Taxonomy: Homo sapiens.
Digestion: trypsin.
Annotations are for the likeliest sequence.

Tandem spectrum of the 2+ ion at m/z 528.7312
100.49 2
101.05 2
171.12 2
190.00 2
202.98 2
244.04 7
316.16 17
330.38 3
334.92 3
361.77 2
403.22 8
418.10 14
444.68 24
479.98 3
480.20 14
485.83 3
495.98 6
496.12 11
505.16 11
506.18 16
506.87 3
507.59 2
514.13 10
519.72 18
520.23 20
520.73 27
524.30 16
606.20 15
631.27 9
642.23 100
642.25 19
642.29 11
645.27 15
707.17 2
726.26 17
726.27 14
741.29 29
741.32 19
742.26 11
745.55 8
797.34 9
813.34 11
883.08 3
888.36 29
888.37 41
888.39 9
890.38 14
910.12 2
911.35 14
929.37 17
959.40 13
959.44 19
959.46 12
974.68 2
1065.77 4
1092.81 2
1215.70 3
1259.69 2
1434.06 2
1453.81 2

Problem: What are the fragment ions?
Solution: y3 +Y[+79.9663]DK at 505.16; y4 +H at 642.23; y5 +V at 741.29; y6 +F at 888.37; y6(2+) at 444.68; y7 +A at 959.40; y7(2+) at 480.20; b3 +PAF at 316.16; parent-H2O(2+) at 519.72; int(HY[+79.9663]D) at 496.12

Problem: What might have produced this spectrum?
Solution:
1. PAFVHY[+79.9663]DK (prob. 0.98)

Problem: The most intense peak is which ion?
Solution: The ion at m/z 642.23 is y4, corresponding to the last 4 residues (HYDK), charge 1+.

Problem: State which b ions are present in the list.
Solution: b3.